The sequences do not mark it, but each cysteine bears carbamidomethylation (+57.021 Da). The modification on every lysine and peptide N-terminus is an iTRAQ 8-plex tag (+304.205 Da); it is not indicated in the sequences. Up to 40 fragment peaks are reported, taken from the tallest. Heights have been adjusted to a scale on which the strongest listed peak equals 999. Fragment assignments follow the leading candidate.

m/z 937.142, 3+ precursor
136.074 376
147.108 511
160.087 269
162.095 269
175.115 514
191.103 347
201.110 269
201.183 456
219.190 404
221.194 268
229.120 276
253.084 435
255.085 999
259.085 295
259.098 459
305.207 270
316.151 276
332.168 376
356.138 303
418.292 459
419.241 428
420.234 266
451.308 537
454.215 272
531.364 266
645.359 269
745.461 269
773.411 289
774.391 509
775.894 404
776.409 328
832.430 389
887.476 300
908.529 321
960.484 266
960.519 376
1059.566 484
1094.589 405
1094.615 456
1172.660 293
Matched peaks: 175.12: y1 | 645.36: y5 | 960.48: y8 | 1059.57: y9 | 1172.66: y10 | 418.29: b1 | 745.46: b4 | 908.53: b5 | 1094.62: b7 | 136.07: imm Y
Sequence: LLVDYGEPMDSLLVISDEDLIR 0.90
Calculated mass: 2808.4774 Da | Backbone bonds with an ion: 9 of 21 | From protein: Exocyst subunit Exo70 family protein (Ahy_A08g041233, A0A445C236) | Protein's organism: Arachis hypogaea | Precursor neutral mass: 2808.404 Da

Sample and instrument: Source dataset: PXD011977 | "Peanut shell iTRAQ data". Sample source (organism): Arachis hypogaea. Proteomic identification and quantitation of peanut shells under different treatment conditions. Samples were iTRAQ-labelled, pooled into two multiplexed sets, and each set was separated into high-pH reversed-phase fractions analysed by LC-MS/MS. Sample details: run type: fraction series; material: shell; extract: high-pH reversed-phase peptide fraction; itraq channels: mixed treatment conditions. Protease: trypsin. Recorded on TripleTOF 5600.